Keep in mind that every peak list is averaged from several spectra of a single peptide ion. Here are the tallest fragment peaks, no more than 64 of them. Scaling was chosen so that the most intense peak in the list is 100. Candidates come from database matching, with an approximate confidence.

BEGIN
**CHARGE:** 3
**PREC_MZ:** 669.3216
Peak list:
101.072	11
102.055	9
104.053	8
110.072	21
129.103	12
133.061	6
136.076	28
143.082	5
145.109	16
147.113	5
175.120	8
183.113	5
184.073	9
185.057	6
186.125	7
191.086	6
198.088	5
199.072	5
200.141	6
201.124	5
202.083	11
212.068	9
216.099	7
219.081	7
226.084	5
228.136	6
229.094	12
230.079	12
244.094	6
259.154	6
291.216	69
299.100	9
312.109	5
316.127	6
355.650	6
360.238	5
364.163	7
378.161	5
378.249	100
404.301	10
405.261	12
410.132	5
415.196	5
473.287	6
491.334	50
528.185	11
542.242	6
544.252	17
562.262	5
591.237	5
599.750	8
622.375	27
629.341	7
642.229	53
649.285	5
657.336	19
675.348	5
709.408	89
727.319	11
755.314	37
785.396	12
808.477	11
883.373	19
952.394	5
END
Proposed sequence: (itraq4)-SS(ph)ENIQSNNVSMISK(itraq4)
Conf.: possible, 55%
Other possibilities: (itraq4)-S(ph)SENIQSNNVSMISK(itraq4) (possible, 40%)
These differ only in where the modification sits.
Interpreted peaks, taking the likeliest candidate: imm Q (101.07), imm E (102.06), imm M (104.05), tag ion (145.11), internal-IS-H2O (183.11), internal-SN-H2O (184.07), internal-SM-CO (191.09), internal-QS-H2O (198.09), internal-NI-CO (200.14), internal-IS (201.12), internal-SN (202.08), internal-QS (216.10), internal-SM (219.08), internal-EN-H2O (226.08), internal-NI (228.14), internal-NN (229.09), internal-EN (244.09), y1 (291.22), internal-SNN (316.13), y2-H2O (360.24), y2 (378.25), internal-SNNV (415.20), y3 (491.33), b3 (528.19), b4-H3PO4 (544.25), y4 (622.38), b4 (642.23), b5-H3PO4 (657.34), y5 (709.41), a5 (727.32), b5 (755.31), b6-H3PO4 (785.40), y6 (808.48), b6 (883.37), b7-H2O (952.39)

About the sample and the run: This sample is of Plasmodium falciparum origin. Fragment ions were generated by HCD.